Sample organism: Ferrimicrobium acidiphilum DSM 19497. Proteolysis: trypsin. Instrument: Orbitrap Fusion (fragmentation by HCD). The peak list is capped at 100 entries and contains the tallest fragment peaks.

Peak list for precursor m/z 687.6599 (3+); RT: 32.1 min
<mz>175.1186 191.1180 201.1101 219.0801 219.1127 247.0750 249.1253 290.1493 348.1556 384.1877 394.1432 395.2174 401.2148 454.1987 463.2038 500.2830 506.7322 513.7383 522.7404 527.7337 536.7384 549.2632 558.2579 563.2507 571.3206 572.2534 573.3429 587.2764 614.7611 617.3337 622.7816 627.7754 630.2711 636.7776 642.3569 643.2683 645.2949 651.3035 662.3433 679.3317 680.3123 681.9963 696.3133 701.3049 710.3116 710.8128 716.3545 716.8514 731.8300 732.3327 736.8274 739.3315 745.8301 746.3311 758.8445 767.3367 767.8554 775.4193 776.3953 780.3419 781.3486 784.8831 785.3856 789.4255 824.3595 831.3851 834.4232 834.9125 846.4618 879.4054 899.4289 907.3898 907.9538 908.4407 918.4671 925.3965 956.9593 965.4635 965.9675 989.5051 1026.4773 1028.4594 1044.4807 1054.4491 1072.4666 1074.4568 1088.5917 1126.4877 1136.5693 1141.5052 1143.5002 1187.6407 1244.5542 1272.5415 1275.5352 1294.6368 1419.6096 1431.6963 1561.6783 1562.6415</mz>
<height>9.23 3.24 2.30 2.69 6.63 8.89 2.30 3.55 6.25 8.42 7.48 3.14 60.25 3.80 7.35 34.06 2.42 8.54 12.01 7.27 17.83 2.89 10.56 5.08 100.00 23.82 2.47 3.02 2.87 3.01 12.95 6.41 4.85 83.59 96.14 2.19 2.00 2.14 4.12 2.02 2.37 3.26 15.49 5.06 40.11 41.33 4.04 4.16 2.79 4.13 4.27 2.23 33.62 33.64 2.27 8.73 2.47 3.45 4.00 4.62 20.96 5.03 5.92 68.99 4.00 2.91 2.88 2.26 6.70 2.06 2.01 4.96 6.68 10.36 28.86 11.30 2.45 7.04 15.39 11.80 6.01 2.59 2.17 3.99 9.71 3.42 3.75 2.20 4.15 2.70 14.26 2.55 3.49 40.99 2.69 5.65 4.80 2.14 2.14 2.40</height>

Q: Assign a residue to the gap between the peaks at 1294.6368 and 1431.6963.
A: Gap: 137.0595 | Match: histidine (H) | Residue mass: 137.0589

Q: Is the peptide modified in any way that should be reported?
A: No, none to report.

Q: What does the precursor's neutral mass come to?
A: It comes to 2059.958 Da, via (m/z − 1.00728) × 3.

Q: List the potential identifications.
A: MDFVHHGTFAEFAAVPER (99%)

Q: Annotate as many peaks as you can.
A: 175.12 y1, 191.12 int. FA-CO, 201.11 y3(2+), 219.08 a2, 219.11 int. FA, 247.08 b2, 249.13 int. TF, 290.15 int. FAA, 348.16 int. FAE, 384.19 y3-NH3, 394.14 b3, 395.22 y7(2+), 401.21 y3, 454.20 b8-H2O(2+), 463.20 b8(2+), 500.28 y4, 527.73 b9-H2O(2+), 536.74 b9(2+), 563.25 b10-H2O(2+), 571.32 y5, 572.25 b10(2+), 627.78 b11-H2O(2+), 630.27 b5, 636.78 b11(2+), 642.36 y6, 701.30 b12-H2O(2+), 710.31 b12(2+), 710.81 b12(2+) isotope, 716.35 y13(2+), 716.85 y13(2+) isotope, 736.83 b13-H2O(2+), 739.33 a6, 745.83 b13(2+), 746.33 b13(2+) isotope, 767.34 b6, 781.35 b14(2+), 784.88 y14(2+), 785.39 y14(2+) isotope, 789.43 y7, 824.36 b7, 834.42 y15(2+), 879.41 b16(2+), 899.43 y16-NH3(2+), 907.39 b8-H2O, 907.95 y16(2+), 918.47 y8, 925.40 b8, 956.96 y17-NH3(2+), 965.46 y17(2+), 965.97 y17(2+) isotope, 989.51 y9, 1054.45 b9-H2O, 1072.47 b9, 1136.57 y10, 1143.50 b10, 1244.55 a11, 1272.54 b11, 1294.64 y12, 1419.61 b12, 1431.70 y13, 1561.68 b14

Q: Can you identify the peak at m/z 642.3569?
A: The ion at m/z 642.3569 is y6, corresponding to the last 6 residues (AAVPER), charge 1+.

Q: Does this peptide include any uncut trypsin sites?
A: None were missed.